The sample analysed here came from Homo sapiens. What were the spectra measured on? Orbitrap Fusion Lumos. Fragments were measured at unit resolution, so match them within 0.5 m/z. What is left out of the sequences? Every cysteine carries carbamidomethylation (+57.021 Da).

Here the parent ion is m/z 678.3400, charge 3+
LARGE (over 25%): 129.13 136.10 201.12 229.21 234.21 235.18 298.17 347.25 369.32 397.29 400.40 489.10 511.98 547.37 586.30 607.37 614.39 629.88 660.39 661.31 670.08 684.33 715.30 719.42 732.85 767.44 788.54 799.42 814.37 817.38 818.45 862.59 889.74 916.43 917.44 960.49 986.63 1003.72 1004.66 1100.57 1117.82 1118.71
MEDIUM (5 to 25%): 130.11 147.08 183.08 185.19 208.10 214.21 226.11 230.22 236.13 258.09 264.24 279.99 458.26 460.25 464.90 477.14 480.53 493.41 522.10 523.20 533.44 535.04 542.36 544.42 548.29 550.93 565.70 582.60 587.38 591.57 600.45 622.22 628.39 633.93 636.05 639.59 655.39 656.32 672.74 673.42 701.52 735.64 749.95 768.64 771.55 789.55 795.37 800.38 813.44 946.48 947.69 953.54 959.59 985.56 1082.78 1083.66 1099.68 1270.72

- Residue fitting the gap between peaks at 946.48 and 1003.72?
  Taking the difference yields 57.24, in agreement with glycine (G), residue mass 57.02.

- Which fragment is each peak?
  147.08 [y1 +K]; 234.21 [y2 +S]; 347.25 [y3 +L]; 460.25 [y4 +I]; 547.37 [y5 +S]; 660.39 [y6 +L]; 788.54 [y7 +Q]; 889.74 [y8 +T]; 946.48 [y9 +G]; 1003.72 [y10 +G]; 235.18 [b2 +HP]; 586.30 [b5 +S[+79.9663]LA]; 673.42 [b6 +S]; 817.38 [b8 +SG]; 916.43 [b9 +V]; 544.42 [b11^2 +NG]; 129.13 [y1-18]; 771.55 [y7-17]; 719.42 [b8-98]; 818.45 [b9-98]; 614.39 [b13-18^2]; 548.29 [y5 iso1]; 789.55 [y7 iso1]

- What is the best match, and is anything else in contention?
  1) HPS[+79.9663]LASSGVNGGTQLSILSK (0.98)

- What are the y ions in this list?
  y1, y2, y3, y4, y5, y6, y7, y8, y9 and y10.